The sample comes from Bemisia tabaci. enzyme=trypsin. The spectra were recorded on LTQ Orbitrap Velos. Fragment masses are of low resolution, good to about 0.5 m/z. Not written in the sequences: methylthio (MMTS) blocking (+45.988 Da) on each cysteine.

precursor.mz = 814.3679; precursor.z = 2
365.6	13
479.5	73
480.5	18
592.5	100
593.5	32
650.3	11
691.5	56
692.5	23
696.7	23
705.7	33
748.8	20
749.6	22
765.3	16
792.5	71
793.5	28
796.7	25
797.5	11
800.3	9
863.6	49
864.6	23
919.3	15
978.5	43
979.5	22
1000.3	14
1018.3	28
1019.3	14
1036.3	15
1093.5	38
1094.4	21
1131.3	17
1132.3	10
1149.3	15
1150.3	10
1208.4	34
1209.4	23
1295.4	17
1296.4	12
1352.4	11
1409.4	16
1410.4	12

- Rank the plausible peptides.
  MSGGSDDDATVINAFK
ID confidence: 99%

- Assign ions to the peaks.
  592.5 -> y5; 479.5 -> y4; 792.5 -> y7; 691.5 -> y6; 863.6 -> y8; 978.5 -> y9; 1093.5 -> y10; 1208.4 -> y11; 705.7 -> y14++; 593.5 -> y5 isotope; 1018.3 -> b11-H2O; 793.5 -> y7 isotope; 692.5 -> y6 isotope; 1209.4 -> y11 isotope; 864.6 -> y8 isotope; 979.5 -> y9 isotope; 1094.4 -> y10 isotope; 748.8 -> y15++; 480.5 -> y4 isotope; 1295.4 -> y12; 1409.4 -> y14; 765.3 -> b8; 1149.3 -> b12; 1036.3 -> b11; 919.3 -> b10-H2O; 1019.3 -> b11-H2O isotope; 1296.4 -> y12 isotope; 1410.4 -> y14 isotope; 1352.4 -> y13; 650.3 -> b7; 1150.3 -> b12 isotope

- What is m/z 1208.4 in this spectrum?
  The identity of the m/z 1208.4 peak is y11: the last 11 residues (DDDATVINAFK), charge 1+.

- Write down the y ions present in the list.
  y4, y5, y6, y7, y8, y9, y10, y11, y12, y13, y14 and y15.

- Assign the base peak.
  m/z 592.5 = y5; the last 5 residues (INAFK), charge 1+.